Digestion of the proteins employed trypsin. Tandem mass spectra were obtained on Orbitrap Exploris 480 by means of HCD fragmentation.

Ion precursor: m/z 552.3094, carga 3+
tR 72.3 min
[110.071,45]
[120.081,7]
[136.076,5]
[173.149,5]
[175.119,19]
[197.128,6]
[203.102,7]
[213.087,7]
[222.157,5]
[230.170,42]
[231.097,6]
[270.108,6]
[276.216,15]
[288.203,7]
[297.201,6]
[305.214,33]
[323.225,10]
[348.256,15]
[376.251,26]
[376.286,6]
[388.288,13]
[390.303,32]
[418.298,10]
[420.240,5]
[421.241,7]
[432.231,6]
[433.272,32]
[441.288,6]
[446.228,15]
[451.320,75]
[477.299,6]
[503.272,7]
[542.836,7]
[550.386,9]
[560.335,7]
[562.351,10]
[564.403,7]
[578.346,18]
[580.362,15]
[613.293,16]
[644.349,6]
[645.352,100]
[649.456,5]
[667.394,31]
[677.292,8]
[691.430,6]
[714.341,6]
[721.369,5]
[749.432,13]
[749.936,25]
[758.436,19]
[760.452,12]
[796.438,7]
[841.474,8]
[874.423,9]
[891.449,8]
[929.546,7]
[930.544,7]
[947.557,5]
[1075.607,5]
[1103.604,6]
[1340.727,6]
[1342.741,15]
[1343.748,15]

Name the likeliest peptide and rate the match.
1. (+304.21)-AGPDLTESEK(+304.21)	0.99

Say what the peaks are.
451.32 y1
580.36 y2
667.39 y3
796.44 y4
376.25 b1
433.27 b2
645.35 b4
758.44 b5
562.35 y2-H2O
841.47 b6-H2O
348.26 a1
270.11 internal GPD
305.21 intact tag

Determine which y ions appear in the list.
y1, y2, y3 and y4.

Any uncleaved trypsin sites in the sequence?
No, none.

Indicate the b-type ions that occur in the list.
b1, b2, b4 and b5.